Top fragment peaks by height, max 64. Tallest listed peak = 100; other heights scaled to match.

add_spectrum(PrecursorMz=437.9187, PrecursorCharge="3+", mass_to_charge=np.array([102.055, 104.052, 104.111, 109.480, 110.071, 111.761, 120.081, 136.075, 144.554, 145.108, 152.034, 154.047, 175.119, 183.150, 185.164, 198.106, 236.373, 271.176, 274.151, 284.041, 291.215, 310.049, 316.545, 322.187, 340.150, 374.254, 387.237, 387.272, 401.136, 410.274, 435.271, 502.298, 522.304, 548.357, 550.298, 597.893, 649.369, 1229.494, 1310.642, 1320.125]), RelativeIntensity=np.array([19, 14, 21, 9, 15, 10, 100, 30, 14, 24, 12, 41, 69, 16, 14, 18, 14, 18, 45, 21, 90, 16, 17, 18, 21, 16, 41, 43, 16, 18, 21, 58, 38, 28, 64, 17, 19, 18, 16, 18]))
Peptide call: (itraq4)-ELYLFDVLR
Confidence: almost certain
Molecular formula: C60[13C]3H98N13[15N]O16
Theoretical neutral mass: 1310.7356 Da
Mass error: -1.0 ppm
Bond coverage: 7 of 8
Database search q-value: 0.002
Protein match: Asparagine synthetase [glutamine-hydrolyzing] (Asns, Q61024)
Protein positions: 396-404
Organism: Mus musculus
Precursor neutral mass: 1310.734 Da
Residues whose order the peaks leave open: V7-L8
Peaks accounted for: 102.055: E immonium | 120.081: F immonium | 136.075: Y immonium | 145.108: cleaved tag | 175.119: y1 | 271.176: y2-NH3 | 274.151: b1 | 387.237: b2 | 387.272: y3 | 502.298: y4 | 522.304: a3 | 550.298: b3 | 649.369: y5

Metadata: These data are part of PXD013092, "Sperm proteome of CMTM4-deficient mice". The sample is from Mus musculus. Sample conditions: material: sperm; itraq mix: Cmtm4 knockout and wild type. Peptides were produced with trypsin as the protease. The instrument used was Q Exactive.